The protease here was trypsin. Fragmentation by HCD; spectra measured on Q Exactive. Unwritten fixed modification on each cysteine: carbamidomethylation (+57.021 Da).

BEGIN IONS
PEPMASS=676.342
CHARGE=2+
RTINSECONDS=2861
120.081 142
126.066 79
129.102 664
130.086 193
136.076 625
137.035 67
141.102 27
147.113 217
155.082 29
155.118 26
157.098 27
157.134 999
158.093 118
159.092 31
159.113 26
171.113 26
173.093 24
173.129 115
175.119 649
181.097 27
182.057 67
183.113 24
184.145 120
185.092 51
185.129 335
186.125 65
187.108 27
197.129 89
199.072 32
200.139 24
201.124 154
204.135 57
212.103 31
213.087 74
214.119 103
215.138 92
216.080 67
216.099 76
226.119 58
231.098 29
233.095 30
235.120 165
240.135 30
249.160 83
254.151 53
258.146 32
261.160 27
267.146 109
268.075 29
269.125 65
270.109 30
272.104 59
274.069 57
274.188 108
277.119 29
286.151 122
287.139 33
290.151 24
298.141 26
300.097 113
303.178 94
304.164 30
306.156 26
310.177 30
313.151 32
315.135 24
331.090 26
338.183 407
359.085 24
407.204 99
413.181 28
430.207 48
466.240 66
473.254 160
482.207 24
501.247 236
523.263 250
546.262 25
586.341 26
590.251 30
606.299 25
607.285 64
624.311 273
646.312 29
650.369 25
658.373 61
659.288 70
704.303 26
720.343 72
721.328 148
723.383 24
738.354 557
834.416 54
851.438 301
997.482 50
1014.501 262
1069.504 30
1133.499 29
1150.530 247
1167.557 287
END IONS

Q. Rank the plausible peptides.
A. AIH[+15.9949]YLNTGYQR (very likely)

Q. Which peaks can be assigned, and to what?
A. Imm-Y 136.076, a2 157.134, y1-17 158.093, y1 175.119, b2 185.129, int. NT 216.099, int. IH[+15.9949] 267.146, y2-17 286.151, y2 303.178, b3 338.183, int. IH[+15.9949]Y 430.207, y3 466.240, a4 473.254, b4 501.247, y4 523.263, y5-18 606.299, y5-17 607.285, y5 624.311, y6-18 720.343, y6-17 721.328, y6 738.354, y7-17 834.416, y7 851.438, y8-17 997.482, y8 1014.501, y9-17 1150.530, y9 1167.557